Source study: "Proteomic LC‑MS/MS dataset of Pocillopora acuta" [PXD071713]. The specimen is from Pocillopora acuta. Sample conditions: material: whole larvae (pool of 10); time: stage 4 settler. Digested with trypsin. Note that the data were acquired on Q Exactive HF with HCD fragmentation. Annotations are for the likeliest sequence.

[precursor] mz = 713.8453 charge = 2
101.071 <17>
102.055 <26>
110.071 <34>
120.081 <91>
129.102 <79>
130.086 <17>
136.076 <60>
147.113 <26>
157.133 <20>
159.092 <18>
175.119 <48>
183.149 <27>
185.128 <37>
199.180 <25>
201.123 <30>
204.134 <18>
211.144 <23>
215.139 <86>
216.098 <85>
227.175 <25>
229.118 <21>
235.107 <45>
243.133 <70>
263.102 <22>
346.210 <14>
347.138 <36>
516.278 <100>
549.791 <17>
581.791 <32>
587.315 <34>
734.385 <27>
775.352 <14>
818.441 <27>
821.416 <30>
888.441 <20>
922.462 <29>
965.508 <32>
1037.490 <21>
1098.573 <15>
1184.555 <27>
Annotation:
147.113	y_1 +K
204.134	y_2 +G
516.278	y_5 +PNT
587.315	y_6 +A
734.385	y_7 +F
821.416	y_8 +S
922.462	y_9 +T
1037.490	y_10 +D
1184.555	y_11 +F
243.133	b_2 +LE
129.102	y_1-H2O
130.086	y_1-NH3
215.139	a_2
216.098	internal NT
235.107	internal SF
263.102	internal FD
102.055	immonium E
120.081	immonium F
Possible identities:
- LEFDTSFAPNTGK, 99%
Matched intensity: 58%; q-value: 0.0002; Order taken from the database: L1-E2, P9-T11